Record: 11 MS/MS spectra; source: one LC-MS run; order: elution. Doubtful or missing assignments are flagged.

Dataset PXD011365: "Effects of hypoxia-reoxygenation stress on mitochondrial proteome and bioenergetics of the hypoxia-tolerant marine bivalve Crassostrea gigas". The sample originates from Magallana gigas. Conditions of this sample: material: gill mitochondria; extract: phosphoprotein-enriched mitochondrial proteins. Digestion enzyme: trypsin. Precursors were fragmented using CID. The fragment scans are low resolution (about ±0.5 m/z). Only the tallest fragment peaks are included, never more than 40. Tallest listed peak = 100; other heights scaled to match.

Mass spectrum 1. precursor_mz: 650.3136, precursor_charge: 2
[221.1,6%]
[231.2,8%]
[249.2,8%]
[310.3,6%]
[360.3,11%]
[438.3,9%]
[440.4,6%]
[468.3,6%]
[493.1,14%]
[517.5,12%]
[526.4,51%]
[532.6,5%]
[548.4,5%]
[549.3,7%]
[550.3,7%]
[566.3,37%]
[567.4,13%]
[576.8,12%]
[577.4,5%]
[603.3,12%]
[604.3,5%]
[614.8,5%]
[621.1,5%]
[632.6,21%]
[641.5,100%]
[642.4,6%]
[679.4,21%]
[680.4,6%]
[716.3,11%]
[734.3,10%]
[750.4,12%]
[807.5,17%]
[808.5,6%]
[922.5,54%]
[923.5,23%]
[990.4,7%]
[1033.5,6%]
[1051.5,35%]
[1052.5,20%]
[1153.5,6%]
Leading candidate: FTEN[+0.9840]GAIQQYK (0.99)
Modified residues: deamidation on N4; Formula: C58H86N14O20; Precursor mass error: -1.3 ppm; Cleavages seen: 10 of 10
Fragment matches:
* 221.1 = a2
* 231.2 = b2-H2O
* 249.2 = b2
* 310.3 = y2
* 360.3 = b3-H2O
* 438.3 = y3
* 493.1 = b4
* 517.5 = y9-H2O^2
* 526.4 = y9^2
* 548.4 = y4-H2O
* 549.3 = y4-NH3
* 550.3 = b5
* 566.3 = y4
* 567.4 = y4 M+1
* 576.8 = y10^2
* 603.3 = b6-H2O
* 641.5 = parent-H2O^2
* 679.4 = y5
* 680.4 = y5 M+1
* 716.3 = b7-H2O
* 734.3 = b7
* 750.4 = y6
* 807.5 = y7
* 808.5 = y7 M+1
* 922.5 = y8
* 923.5 = y8 M+1
* 990.4 = b9
* 1033.5 = y9-H2O
* 1051.5 = y9
* 1052.5 = y9 M+1
* 1153.5 = b10

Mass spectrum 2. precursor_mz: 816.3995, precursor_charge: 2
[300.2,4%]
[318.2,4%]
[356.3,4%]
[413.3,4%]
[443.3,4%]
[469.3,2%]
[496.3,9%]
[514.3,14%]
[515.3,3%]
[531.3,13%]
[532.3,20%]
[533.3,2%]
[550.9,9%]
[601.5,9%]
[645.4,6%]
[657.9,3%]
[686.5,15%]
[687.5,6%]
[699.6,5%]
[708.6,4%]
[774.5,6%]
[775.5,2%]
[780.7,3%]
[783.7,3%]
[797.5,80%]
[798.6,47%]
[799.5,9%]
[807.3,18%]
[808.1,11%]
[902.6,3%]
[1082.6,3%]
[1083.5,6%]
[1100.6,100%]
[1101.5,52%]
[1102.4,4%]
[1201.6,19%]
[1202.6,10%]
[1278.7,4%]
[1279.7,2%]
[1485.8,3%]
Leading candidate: TDTLTPTQENPC[+71.0371]LK (0.70); or something else (0.30)
Fragment matches:
* 300.2 = b3-H2O
* 318.2 = b3
* 413.3 = b4-H2O
* 514.3 = b5-H2O or y4-NH3
* 531.3 = y4
* 532.3 = b5
* 533.3 = b5 M+1
* 550.9 = y9^2
* 601.5 = y10^2
* 645.4 = y5
* 657.9 = y11^2
* 708.6 = y12^2
* 774.5 = y6
* 775.5 = y6 M+1
* 807.3 = parent-H2O^2
* 902.6 = y7
* 1082.6 = y9-H2O
* 1100.6 = y9
* 1201.6 = y10
* 1202.6 = y10 M+1
* 1485.8 = b13

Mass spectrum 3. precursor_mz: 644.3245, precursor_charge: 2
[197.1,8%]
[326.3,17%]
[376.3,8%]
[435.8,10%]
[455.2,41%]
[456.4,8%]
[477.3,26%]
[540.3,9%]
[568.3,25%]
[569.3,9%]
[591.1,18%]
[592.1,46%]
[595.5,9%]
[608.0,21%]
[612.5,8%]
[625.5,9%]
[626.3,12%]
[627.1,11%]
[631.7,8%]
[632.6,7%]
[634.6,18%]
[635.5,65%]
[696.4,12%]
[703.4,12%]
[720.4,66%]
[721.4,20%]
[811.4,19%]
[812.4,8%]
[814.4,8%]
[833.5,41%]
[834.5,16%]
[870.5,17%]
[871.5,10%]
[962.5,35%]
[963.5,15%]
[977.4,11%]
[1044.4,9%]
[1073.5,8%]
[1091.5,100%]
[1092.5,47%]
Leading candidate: PVEEIQDTSAAK (0.99)
Modified residues: none; Formula: C54H90N14O22; Precursor mass error: -0.7 ppm; Cleavages seen: 7 of 11
Fragment matches:
* 197.1 = b2
* 326.3 = b3
* 376.3 = y4
* 455.2 = b4
* 456.4 = b4 M+1
* 477.3 = y5
* 540.3 = a5
* 568.3 = b5
* 569.3 = b5 M+1
* 592.1 = y6
* 635.5 = parent-H2O^2
* 696.4 = b6
* 703.4 = y7-NH3
* 720.4 = y7
* 721.4 = y7 M+1
* 811.4 = b7
* 812.4 = b7 M+1
* 833.5 = y8
* 834.5 = y8 M+1
* 962.5 = y9
* 963.5 = y9 M+1
* 1073.5 = y10-H2O
* 1091.5 = y10
* 1092.5 = y10 M+1

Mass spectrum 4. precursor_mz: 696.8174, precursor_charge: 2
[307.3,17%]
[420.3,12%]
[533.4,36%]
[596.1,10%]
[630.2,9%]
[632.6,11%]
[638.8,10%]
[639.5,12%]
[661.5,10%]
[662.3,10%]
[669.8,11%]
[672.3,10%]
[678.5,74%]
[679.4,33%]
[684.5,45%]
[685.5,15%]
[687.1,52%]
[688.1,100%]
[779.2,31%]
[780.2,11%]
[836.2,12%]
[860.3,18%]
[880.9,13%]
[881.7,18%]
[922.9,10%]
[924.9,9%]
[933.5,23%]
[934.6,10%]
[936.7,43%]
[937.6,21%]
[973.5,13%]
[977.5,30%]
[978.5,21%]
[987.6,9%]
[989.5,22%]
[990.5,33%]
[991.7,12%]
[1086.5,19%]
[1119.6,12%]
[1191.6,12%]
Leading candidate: SGEEGN[+0.9840]DAVLIC[+57.0215]K (0.95)
Modified residues: deamidation on N6 and carbamidomethylation on C12; Formula: C56H93N15O24S; Precursor mass error: -2.6 ppm; Cleavages seen: 6 of 12
Fragment matches:
* 307.3 = y2
* 420.3 = y3
* 533.4 = y4
* 672.3 = b7-H2O
* 688.1 = parent-H2O^2
* 860.3 = b9
* 933.5 = y8
* 934.6 = y8 M+1
* 973.5 = b10
* 990.5 = y9
* 1086.5 = b11
* 1119.6 = y10

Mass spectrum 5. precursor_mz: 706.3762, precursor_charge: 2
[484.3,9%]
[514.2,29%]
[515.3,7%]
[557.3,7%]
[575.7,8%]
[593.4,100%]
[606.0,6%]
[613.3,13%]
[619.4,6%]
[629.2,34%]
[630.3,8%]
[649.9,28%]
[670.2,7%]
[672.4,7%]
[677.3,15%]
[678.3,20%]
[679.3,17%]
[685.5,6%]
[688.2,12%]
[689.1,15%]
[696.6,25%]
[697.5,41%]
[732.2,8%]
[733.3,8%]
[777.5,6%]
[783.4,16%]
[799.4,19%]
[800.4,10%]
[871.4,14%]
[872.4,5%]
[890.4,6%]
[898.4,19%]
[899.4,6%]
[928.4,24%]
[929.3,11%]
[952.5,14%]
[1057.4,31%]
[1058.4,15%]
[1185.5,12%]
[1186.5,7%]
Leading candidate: ILKEEGIN[+0.9840]GFYK (0.98)
Modified residues: deamidation on N8; Formula: C66H102N14O20; Precursor mass error: -1.2 ppm; Cleavages seen: 8 of 11
Fragment matches:
* 484.3 = b4
* 514.2 = y4
* 515.3 = y4 M+1
* 593.4 = y10^2
* 613.3 = b5
* 629.2 = y5
* 630.3 = y5 M+1
* 649.9 = y11^2
* 670.2 = b6
* 697.5 = parent-H2O^2
* 783.4 = b7
* 799.4 = y7
* 800.4 = y7 M+1
* 898.4 = b8
* 899.4 = b8 M+1
* 928.4 = y8
* 929.3 = y8 M+1
* 1057.4 = y9
* 1058.4 = y9 M+1
* 1185.5 = y10
* 1186.5 = y10 M+1

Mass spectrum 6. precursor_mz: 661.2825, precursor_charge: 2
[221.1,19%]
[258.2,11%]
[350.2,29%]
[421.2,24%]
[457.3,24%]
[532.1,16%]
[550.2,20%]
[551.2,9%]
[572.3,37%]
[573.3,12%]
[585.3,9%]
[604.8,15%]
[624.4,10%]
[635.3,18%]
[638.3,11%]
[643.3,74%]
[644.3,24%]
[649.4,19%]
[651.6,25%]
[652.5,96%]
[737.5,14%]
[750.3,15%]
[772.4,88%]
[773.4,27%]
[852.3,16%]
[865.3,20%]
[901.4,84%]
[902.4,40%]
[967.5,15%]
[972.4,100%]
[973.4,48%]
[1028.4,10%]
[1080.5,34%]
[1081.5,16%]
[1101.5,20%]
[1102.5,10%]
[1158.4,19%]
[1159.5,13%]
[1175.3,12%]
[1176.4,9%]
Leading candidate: YGEAEEAN[+0.9840]YFK (0.99)
Modified residues: deamidation on N8; Formula: C60H80N12O22; Precursor mass error: -0.4 ppm; Cleavages seen: 9 of 10
Fragment matches:
* 221.1 = b2
* 350.2 = b3
* 421.2 = b4
* 457.3 = y3
* 550.2 = b5
* 551.2 = b5 M+1
* 572.3 = y4
* 573.3 = y4 M+1
* 643.3 = y5
* 644.3 = y5 M+1
* 652.5 = parent-H2O^2
* 750.3 = b7
* 772.4 = y6
* 773.4 = y6 M+1
* 865.3 = b8
* 901.4 = y7
* 902.4 = y7 M+1
* 972.4 = y8
* 973.4 = y8 M+1
* 1028.4 = b9
* 1101.5 = y9
* 1102.5 = y9 M+1
* 1158.4 = y10 or b10-NH3
* 1175.3 = b10
* 1176.4 = b10 M+1

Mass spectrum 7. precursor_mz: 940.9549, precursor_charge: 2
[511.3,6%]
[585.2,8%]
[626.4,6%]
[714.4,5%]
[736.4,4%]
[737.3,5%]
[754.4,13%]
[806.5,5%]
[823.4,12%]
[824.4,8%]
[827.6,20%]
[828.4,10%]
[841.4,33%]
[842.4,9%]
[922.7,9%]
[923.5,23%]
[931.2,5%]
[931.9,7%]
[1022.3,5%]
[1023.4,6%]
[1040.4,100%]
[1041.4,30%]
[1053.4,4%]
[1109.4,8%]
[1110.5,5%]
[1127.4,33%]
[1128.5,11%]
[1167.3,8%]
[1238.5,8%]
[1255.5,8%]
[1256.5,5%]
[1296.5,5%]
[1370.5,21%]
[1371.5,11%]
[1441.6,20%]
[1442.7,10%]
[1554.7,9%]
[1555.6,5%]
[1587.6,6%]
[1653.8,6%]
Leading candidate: VQVLADQSPN[+0.9840]NEYQFK (0.85); or VQVLADQSPNN[+0.9840]EYQFK (0.10)
Modified residues: deamidation on N10; Formula: C83H125N21O29; Precursor mass error: +0.0 ppm; Cleavages seen: 11 of 15
Fragment matches (best match):
* 511.3 = b5
* 585.2 = y4
* 626.4 = b6
* 714.4 = y5
* 736.4 = b7-H2O
* 737.3 = b7-NH3
* 754.4 = b7
* 823.4 = b8-H2O
* 827.6 = y14^2
* 841.4 = b8
* 842.4 = b8 M+1
* 931.9 = parent-H2O^2
* 1022.3 = y8-H2O
* 1023.4 = y8-NH3
* 1040.4 = y8
* 1041.4 = y8 M+1
* 1053.4 = b10
* 1109.4 = y9-H2O
* 1127.4 = y9
* 1128.5 = y9 M+1
* 1238.5 = y10-NH3
* 1255.5 = y10
* 1256.5 = y10 M+1
* 1296.5 = b12
* 1370.5 = y11
* 1371.5 = y11 M+1
* 1441.6 = y12
* 1442.7 = y12 M+1
* 1554.7 = y13
* 1555.6 = y13 M+1
* 1587.6 = b14
* 1653.8 = y14

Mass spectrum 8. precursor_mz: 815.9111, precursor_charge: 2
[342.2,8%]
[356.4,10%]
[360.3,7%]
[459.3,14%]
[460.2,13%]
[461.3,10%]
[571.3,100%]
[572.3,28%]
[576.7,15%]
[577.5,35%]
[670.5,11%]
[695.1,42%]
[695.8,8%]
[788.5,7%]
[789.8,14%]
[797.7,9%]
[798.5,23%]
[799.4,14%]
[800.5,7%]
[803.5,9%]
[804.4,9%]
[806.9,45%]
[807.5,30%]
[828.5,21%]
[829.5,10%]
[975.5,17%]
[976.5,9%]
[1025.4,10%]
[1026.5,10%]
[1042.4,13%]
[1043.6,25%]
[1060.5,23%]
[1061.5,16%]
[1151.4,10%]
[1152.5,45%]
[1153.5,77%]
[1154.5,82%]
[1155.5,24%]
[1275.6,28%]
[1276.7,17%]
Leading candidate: NQLN[+0.9840]GQFGTVPEVAR (0.85); or something else (0.15)
Modified residues: deamidation on N4; Formula: C70H111N21O24; Precursor mass error: -2.1 ppm; Cleavages seen: 6 of 14
Fragment matches:
* 571.3 = y5
* 572.3 = y5 M+1
* 670.5 = y6
* 695.1 = y13^2
* 803.5 = b7
* 806.9 = parent-H2O^2
* 828.5 = y8
* 829.5 = y8 M+1
* 975.5 = y9
* 976.5 = y9 M+1
* 1042.4 = b10-H2O
* 1043.6 = b10-NH3
* 1060.5 = b10
* 1061.5 = b10 M+1
* 1275.6 = y12
* 1276.7 = y12 M+1

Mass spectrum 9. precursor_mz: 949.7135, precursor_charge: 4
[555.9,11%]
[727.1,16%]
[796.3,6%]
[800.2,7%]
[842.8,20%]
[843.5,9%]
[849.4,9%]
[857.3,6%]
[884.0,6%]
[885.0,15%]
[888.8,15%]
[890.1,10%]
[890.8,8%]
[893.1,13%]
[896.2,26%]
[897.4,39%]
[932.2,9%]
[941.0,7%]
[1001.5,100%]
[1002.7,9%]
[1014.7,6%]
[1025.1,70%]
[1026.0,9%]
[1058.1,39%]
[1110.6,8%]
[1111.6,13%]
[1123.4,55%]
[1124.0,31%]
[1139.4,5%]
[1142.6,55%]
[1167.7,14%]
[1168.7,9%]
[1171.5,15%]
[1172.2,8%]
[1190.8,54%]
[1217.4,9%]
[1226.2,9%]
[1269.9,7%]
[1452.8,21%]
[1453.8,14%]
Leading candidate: unidentified

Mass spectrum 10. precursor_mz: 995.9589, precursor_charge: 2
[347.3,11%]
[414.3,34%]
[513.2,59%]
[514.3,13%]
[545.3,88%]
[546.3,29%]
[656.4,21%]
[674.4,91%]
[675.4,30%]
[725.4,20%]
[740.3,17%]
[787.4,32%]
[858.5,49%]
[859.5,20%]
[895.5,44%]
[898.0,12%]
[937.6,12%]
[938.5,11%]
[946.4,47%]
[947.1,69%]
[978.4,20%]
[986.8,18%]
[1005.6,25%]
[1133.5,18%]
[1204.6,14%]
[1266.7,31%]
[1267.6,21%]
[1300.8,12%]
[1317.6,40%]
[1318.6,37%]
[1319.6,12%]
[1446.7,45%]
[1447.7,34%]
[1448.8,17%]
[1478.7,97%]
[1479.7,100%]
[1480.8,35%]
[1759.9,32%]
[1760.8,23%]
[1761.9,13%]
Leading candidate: VPGSGDPDNFFAIEPTN[+0.9840]GR (0.98)
Modified residues: deamidation on N17; Formula: C87H127N23O31; Precursor mass error: -1.8 ppm; Cleavages seen: 11 of 18
Fragment matches:
* 347.3 = y3
* 513.2 = b6
* 514.3 = b6 M+1
* 545.3 = y5
* 546.3 = y5 M+1
* 656.4 = y6-H2O
* 674.4 = y6
* 675.4 = y6 M+1
* 725.4 = b8
* 740.3 = y13^2
* 787.4 = y7
* 858.5 = y8
* 859.5 = y8 M+1
* 898.0 = y17^2
* 937.6 = y18-H2O^2
* 946.4 = y18^2
* 986.8 = parent-H2O^2
* 1005.6 = y9
* 1133.5 = b11
* 1204.6 = b12
* 1266.7 = y11
* 1267.6 = y11 M+1
* 1300.8 = b13-NH3
* 1317.6 = b13
* 1318.6 = b13 M+1
* 1446.7 = b14
* 1447.7 = b14 M+1
* 1478.7 = y13
* 1479.7 = y13 M+1
* 1759.9 = b17
* 1760.8 = b17 M+1

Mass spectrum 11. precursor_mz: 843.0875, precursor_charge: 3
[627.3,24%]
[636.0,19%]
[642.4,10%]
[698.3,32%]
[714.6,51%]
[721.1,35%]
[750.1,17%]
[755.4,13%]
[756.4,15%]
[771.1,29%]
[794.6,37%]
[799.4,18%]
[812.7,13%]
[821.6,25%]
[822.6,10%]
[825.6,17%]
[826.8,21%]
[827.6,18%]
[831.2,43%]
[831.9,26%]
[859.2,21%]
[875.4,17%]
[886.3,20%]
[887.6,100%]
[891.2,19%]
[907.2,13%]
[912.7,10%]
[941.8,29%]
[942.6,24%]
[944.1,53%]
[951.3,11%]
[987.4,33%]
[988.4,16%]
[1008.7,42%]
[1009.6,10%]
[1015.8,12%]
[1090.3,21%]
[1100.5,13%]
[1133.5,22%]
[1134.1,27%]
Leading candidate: none found